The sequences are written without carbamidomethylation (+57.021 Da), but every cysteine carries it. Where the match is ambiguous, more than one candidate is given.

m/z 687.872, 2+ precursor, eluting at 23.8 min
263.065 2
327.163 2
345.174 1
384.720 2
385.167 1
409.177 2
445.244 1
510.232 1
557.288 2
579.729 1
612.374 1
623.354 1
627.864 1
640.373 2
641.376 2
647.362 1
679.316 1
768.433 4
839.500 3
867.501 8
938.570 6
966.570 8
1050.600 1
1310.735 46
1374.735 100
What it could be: {"IREQLQVVM[Oxidation]DK": "highly likely"}
Modifications: oxidation on M9 | Molecular formula: C58H103N17O19S | Intensity explained: 68% | Protein: Apolipoprotein Eb (apoeb, A0A6P6R6K3) | Position in protein: 259-269 | Measured neutral mass: 1373.729 Da
Labelled peaks: 409.177 y3+; 640.373 b5+; 768.433 b6+; 384.720 b6++; 867.501 b7+; 966.570 b8+; 345.174 y3-CH4SO+; 623.354 b5-NH3+; 839.500 a7+; 938.570 a8+; 1374.735 precursor+

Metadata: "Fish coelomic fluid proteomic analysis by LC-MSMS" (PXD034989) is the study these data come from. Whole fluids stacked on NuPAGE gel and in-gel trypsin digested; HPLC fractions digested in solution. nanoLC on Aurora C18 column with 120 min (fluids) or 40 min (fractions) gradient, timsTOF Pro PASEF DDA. Proteins were cut into peptides with trypsin. Instrument | timsTOF Pro.